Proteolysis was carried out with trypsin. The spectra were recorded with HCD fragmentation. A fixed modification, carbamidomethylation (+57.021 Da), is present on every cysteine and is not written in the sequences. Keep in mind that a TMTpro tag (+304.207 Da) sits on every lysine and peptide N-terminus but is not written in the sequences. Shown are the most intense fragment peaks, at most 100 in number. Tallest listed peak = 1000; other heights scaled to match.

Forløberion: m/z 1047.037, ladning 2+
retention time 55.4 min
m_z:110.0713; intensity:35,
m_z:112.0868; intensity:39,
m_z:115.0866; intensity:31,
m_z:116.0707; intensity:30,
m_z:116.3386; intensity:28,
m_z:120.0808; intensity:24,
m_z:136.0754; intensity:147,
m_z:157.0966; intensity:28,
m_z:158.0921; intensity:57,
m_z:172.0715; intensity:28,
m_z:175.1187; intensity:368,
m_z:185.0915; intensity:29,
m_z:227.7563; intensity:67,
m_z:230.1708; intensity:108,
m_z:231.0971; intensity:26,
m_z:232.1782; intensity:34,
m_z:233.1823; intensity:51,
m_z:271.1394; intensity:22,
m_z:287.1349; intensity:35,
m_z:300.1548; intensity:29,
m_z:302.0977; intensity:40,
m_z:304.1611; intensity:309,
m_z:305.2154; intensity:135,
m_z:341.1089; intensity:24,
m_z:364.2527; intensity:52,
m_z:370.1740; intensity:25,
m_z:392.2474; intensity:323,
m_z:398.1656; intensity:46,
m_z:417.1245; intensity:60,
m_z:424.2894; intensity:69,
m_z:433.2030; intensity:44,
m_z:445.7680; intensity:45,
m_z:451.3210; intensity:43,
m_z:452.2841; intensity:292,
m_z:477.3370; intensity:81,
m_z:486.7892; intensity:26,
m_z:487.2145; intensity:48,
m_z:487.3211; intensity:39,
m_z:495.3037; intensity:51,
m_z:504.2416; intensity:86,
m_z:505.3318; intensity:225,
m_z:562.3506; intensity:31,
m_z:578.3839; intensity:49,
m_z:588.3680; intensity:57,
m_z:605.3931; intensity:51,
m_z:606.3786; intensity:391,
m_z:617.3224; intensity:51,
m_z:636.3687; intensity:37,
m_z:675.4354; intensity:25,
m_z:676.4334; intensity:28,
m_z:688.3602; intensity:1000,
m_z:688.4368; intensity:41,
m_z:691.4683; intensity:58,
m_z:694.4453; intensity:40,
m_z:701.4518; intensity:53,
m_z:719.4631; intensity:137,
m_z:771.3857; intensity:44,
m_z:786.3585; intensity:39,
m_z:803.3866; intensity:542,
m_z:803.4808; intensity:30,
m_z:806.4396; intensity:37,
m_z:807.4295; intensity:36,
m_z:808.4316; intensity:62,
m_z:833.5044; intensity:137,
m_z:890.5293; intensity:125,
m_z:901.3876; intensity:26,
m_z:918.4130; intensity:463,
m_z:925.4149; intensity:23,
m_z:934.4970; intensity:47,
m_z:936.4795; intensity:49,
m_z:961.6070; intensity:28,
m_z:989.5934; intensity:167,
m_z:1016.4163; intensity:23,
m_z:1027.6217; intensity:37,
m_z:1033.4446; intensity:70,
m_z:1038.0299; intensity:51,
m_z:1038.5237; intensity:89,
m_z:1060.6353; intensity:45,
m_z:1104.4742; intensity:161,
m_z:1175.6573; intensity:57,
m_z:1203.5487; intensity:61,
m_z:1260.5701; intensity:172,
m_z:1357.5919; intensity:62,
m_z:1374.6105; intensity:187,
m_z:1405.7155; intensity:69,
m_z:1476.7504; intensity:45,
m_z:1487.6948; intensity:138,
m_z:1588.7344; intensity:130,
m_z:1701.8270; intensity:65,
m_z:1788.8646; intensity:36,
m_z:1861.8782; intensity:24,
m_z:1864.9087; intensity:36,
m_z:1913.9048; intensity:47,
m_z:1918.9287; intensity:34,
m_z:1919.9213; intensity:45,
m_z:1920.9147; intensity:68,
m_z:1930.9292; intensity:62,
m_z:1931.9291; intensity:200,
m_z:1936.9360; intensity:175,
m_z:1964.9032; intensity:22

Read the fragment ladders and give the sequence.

The neutral mass of the precursor (m/z 1047.037, 2+) is 2092.059 Da.

The y ladder begins at 19.018 (water plus a proton) and is read from the C-terminus:
y1 175.1187: +156.1009 = R
y2 304.1611: +129.0424 = E
y3 433.2030: +129.0419 = E
y4 504.2416: +71.0386 = A
y5 617.3224: +113.0808 = L/I
y6 688.3602: +71.0378 = A
y7 803.3866: +115.0264 = D
y8 918.4130: +115.0264 = D
y9 1033.4446: +115.0316 = D
y10 1104.4742: +71.0296 = A
y11 1203.5487: +99.0745 = V
y12 1260.5701: +57.0214 = G
y13 1374.6105: +114.0404 = N
y14 1487.6948: +113.0843 = L/I
y15 1588.7344: +101.0396 = T
y16 1701.8270: +113.0926 = L/I
What is left from the last y ion to MH+: 391.24 = S with the terminal +304.21

b series, read from the N-terminus, starting from a proton (1.007):
b1 392.2474: +391.2401 = S with the terminal +304.21
b2 505.3318: +113.0844 = L/I
b3 606.3786: +101.0468 = T
b4 719.4631: +113.0845 = L/I
b5 833.5044: +114.0413 = N
b6 890.5293: +57.0249 = G
b7 989.5934: +99.0641 = V
b8 1060.6353: +71.0419 = A
b9 1175.6573: +115.0220 = D
b11 1405.7155: +230.0582 = perhaps D + D
b12 1476.7504: +71.0349 = A

Matched to SLTINGVADDDALAEER, 2092.061 Da calc. The mass differences alone cannot distinguish L from I.

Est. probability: 0.99
Fragment ions:
  688.3602 y6
  803.3866 y7
  918.4130 y8
  606.3786 b3
  175.1187 y1
  392.2474 b1
  304.1611 y2
  505.3318 b2
  1374.6105 y13
  1260.5701 y12
  989.5934 b7
  1104.4742 y10
  1487.6948 y14
  833.5044 b5
  719.4631 b4
  305.2154 cleaved tag
  1588.7344 y15
  890.5293 b6
  1038.5237 prec-NH3++
  504.2416 y4
  477.3370 a2
  1033.4446 y9
  1405.7155 b11
  1701.8270 y16
  1357.5919 y13-NH3
  1203.5487 y11
  417.1245 int(ADDD)
  691.4683 a4
  1175.6573 b9
  588.3680 b3-H2O
  158.0921 y1-NH3
  701.4518 b4-H2O
  364.2527 a1
  617.3224 y5
  1038.0299 prec-H2O++
  578.3839 a3
  487.2145 y4-NH3
  1060.6353 b8
  1476.7504 b12
  433.2030 y3
  302.0977 int(ADD)
  786.3585 y7-NH3
  112.0868 imm R-NH3
  487.3211 b2-H2O
  287.1349 y2-NH3
  300.1548 int(DAL)
  157.0966 int(GV)
  172.0715 int(NG)
  901.3876 y8-NH3
  1016.4163 y9-NH3
  271.1394 int(NGV)